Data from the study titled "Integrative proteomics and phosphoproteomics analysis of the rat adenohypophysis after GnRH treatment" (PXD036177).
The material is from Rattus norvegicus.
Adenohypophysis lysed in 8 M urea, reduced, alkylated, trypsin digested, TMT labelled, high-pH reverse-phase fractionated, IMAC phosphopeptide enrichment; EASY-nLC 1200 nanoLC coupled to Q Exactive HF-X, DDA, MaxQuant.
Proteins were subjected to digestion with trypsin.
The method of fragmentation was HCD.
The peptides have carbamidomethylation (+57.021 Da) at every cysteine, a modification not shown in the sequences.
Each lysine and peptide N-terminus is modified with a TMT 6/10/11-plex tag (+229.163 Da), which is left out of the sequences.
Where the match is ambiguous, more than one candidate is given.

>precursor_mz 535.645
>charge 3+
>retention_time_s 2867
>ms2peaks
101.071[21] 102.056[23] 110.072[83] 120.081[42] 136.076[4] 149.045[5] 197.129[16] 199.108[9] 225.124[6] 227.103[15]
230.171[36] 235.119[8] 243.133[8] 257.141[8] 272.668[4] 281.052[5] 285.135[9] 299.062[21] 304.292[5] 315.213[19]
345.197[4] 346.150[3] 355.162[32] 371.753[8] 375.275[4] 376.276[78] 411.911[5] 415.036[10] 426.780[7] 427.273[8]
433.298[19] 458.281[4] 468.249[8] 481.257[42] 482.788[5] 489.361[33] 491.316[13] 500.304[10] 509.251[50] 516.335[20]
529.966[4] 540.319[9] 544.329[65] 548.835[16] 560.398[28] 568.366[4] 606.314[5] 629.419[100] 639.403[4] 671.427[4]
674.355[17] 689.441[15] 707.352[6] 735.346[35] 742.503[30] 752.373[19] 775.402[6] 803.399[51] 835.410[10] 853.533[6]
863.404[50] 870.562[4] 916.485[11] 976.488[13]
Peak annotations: y1 at 376.276 | b5 at 803.399 | cleaved tag at 230.171 | y2 at 489.361 | y3 at 560.398 | immonium E at 102.056 | b4 at 674.355 | y4 at 689.441 | b6 at 916.485 | a5 at 775.402 | precursor-NH3+++ at 529.966 | y4-H2O at 671.427 | b2 at 458.281 | b1 at 345.197
Peptide matches: {"DLSEELEALK": "99%"}
Modifications: only the fixed ones
Calculated mass: 1603.9074 Da
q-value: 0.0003
From protein: Myosin-10 (Myh10, Q9JLT0)
Protein positions: 1143-1152
Neutral mass: 1603.913 Da
Stretches of unproven order: S3-E4